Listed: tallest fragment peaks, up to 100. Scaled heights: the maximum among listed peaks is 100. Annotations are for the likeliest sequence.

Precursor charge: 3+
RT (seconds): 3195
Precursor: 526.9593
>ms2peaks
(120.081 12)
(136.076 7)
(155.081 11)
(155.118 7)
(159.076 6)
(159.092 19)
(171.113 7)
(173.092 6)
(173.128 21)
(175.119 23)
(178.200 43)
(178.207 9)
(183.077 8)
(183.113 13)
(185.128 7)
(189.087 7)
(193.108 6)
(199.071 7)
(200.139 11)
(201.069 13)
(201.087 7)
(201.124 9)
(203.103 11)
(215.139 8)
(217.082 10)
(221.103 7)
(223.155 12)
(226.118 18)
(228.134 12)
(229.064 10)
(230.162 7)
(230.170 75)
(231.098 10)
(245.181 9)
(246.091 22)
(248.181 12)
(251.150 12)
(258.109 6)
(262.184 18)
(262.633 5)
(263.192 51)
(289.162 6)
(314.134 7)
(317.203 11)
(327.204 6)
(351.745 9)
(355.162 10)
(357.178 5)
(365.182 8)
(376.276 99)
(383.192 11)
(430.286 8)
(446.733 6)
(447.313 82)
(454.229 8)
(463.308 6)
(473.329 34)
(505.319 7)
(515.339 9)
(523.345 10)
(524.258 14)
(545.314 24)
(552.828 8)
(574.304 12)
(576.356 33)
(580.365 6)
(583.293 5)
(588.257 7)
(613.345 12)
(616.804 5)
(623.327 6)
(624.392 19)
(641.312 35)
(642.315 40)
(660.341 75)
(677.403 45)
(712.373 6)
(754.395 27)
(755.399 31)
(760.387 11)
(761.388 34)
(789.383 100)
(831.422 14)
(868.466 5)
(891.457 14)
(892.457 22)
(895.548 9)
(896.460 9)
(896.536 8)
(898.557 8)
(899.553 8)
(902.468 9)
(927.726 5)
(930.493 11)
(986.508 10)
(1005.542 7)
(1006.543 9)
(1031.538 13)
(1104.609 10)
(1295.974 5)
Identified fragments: 230.17 is whole tag, 317.20 is b1+, 376.28 is y1+, 430.29 is b2+, 447.31 is y2+, 545.31 is b3+, 576.36 is y3+, 623.33 is y9-NH3++, 660.34 is b4+, 677.40 is y4+, 761.39 is a5+, 789.38 is b5+, 902.47 is b6+
What it could be:
#1 [TMT6plex]-SIDDEITEAK[TMT6plex] (confidence 0.99)
Monoisotopic mass: 1577.8554 Da | Share of listed intensity explained: 36% | Protein match: 5'-AMP-activated protein kinase catalytic subunit alpha-1 (Prkaa1, Q5EG47) | Taxon: Mus musculus | Order taken from the database: none

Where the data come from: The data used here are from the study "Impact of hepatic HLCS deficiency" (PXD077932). The origin of the sample is Mus musculus. Sample details: run type: fraction series; material: liver; genotype: Hlcs floxed; time: 24 h fasted; tmt mix: eGFP-injected control and iCre-injected Hlcs liver knockout; fraction: 23. Peptides were produced with trypsin as the protease. The fragmentation method was HCD, and the measurements were made on Orbitrap Fusion Lumos.